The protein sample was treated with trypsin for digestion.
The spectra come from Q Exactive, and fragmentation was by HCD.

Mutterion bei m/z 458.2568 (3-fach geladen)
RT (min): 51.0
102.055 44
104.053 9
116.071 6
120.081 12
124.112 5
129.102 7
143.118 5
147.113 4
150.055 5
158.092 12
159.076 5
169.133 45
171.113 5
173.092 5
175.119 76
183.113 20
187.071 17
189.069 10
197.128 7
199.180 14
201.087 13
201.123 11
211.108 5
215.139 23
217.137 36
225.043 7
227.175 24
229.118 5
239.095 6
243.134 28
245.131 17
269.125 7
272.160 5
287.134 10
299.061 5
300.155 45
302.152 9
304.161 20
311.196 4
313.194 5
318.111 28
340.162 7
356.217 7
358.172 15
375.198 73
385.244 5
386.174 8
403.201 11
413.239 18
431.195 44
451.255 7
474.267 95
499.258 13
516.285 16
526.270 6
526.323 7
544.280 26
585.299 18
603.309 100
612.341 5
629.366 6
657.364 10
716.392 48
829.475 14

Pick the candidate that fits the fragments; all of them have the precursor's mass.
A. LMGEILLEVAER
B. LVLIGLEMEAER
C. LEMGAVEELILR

Answer: A (LMGEILLEVAER). Matching the b and y ions to the spectrum gives 12 for A, 3 for B and 3 for C.

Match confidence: 0.99
Labelled peaks: imm E (102.055); imm M (104.053); internal VA-28 (143.118); y1-17 (158.092); internal GE-28 (159.076); internal VA (171.113); internal AE-28 (173.092); y1 (175.119); internal GE (187.071); internal MG (189.069); internal IL-28 (199.180); internal AE (201.087); internal EV-28 (201.123); internal EV-18 (211.108); internal EI-28 (215.139); a2 (217.137); internal IL (227.175); internal EV (229.118); internal EI (243.134); b2 (245.131); y2-17 (287.134); internal GEI (300.155); b3 (302.152); y2 (304.161); internal MGE (318.111); internal EIL (356.217); y3-17 (358.172); y3 (375.198); a4 (403.201); internal GEIL (413.239); b4 (431.195); y4 (474.267); a5 (516.285); b5-18 (526.270); b5 (544.280); y5-18 (585.299); y5 (603.309); a6 (629.366); b6 (657.364); y6 (716.392); y7 (829.475)